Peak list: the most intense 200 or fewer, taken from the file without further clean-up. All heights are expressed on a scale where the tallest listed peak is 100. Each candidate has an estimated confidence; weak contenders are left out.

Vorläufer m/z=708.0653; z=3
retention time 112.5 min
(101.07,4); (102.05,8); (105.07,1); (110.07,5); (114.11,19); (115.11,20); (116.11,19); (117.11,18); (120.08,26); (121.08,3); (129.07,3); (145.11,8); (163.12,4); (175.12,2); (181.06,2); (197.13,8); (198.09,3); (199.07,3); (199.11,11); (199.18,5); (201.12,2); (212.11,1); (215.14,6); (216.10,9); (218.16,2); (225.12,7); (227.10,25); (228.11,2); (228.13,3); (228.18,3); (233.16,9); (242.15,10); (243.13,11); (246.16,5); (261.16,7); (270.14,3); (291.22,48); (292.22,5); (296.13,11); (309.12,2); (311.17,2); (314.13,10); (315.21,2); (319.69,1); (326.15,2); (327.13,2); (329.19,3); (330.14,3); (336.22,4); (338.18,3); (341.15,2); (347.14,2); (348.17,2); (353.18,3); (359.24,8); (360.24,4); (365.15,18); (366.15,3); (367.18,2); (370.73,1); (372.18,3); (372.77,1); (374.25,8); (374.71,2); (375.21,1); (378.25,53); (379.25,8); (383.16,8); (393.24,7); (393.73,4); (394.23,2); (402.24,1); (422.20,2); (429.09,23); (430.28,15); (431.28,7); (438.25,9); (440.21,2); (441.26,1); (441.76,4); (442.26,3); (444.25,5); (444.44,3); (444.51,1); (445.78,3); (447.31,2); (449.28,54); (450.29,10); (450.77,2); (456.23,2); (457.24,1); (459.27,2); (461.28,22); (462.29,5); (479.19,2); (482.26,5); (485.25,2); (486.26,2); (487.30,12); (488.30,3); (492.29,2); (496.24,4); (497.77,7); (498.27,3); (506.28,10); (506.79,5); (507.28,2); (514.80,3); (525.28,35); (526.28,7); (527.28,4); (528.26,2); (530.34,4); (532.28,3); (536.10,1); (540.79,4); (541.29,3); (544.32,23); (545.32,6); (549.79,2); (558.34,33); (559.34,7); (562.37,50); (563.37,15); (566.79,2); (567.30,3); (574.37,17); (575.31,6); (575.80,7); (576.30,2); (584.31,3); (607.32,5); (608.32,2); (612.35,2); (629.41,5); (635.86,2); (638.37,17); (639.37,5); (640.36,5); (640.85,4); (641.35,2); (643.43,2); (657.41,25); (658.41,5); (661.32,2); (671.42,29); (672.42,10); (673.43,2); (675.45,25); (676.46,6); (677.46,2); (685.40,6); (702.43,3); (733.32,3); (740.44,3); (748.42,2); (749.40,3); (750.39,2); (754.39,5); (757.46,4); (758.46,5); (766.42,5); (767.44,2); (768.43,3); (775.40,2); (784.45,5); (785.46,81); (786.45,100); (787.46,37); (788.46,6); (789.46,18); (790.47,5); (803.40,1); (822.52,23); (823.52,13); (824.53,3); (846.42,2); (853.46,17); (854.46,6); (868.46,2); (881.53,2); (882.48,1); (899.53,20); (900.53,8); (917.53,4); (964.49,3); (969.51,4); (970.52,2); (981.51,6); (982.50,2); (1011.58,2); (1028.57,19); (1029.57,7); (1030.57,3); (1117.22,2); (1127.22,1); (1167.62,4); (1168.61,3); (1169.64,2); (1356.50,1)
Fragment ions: y1 +K[iTRAQ4plex] (291.22); y2 +M[Oxidation] (438.25); y3 +S (525.28); y4 +L (638.37); y5 +Q (766.42); y6 +S (853.46); y7 +Q (981.51); b1 +[iTRAQ4plex]-T (246.16); b2 +L (359.24); b3 +Q (487.30); b4 +G (544.32); b5 +L (657.41); b6 +E (786.45); b7 +I (899.53); b8 +E (1028.57); y2-64 (374.25); y3-64 (461.28); y4-64 (574.37); y4-17(2+) (311.17); y5-64 (702.43); y5-18 (748.42); y5-17 (749.40); y5-18(2+) (374.71); y5-17(2+) (375.21); y6-64 (789.46); y7-64 (917.53); y7-17 (964.49); y7-18(2+) (482.26); b7-18 (881.53); a1 (218.16); a5 (629.41); a6 (758.46); internal LQS (329.19); internal EIE (372.18); internal LQSQ (457.24); internal LEIE (485.25); Imm-Q (101.07); Imm-E (102.05); cleaved tag (145.11); reporter (114.11); reporter (115.11); reporter (116.11); reporter (117.11); y1 M+1 (292.22); b2 M+1 (360.24); y3-64 M+1 (462.29); b3 M+1 (488.30); y3 M+1 (526.28); y3 M+2 (527.28); b4 M+1 (545.32); y4 M+1 (639.37); b5 M+1 (658.41); y5 M+1 (767.44); b6 M+1 (787.46); b6 M+2 (788.46); y6-64 M+1 (790.47); y6 M+1 (854.46); b7 M+1 (900.53); y7 M+1 (982.50); b8 M+1 (1029.57); b8 M+2 (1030.57)
Top candidate: [iTRAQ4plex]-TLQGLEIELQSQLSM[Oxidation]K[iTRAQ4plex] (prob. 75%); alternatively [iTRAQ4plex]-TIQGLEIELQSQLSM[Oxidation]K[iTRAQ4plex] (prob. 15%)
Neutral mass: 2121.174 Da

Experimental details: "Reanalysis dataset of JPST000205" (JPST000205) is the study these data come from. Sample from Homo sapiens. Sample conditions: strain: HCT116; material: cells; health: colorectal cancer; itraq mix: metastatic clone (116, 117) vs non-metastatic parent clone (114, 115). Cleavage enzyme: trypsin. The mass spectrometer was LTQ Orbitrap Velos.